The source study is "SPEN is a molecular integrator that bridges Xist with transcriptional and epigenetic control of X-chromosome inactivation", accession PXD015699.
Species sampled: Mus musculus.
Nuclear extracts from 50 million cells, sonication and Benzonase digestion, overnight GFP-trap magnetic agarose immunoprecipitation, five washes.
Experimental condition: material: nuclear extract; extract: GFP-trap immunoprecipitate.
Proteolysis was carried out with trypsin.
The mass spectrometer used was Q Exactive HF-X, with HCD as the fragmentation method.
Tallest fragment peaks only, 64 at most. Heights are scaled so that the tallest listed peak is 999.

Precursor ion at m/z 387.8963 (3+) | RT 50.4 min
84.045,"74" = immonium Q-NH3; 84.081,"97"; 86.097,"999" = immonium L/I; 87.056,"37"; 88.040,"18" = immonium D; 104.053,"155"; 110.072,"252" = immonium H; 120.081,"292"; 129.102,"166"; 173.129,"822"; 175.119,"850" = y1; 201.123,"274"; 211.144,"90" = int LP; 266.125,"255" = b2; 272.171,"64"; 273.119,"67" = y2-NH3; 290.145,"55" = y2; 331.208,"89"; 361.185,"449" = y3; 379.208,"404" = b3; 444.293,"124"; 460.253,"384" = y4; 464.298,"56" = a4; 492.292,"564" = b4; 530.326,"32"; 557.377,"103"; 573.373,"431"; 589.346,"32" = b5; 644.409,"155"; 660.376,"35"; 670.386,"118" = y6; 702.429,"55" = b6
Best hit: HQLLPLVADR (secure)
Mods: none
Formula: C52H88N16O14
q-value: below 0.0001
Residues whose order the peaks leave open: H1-Q2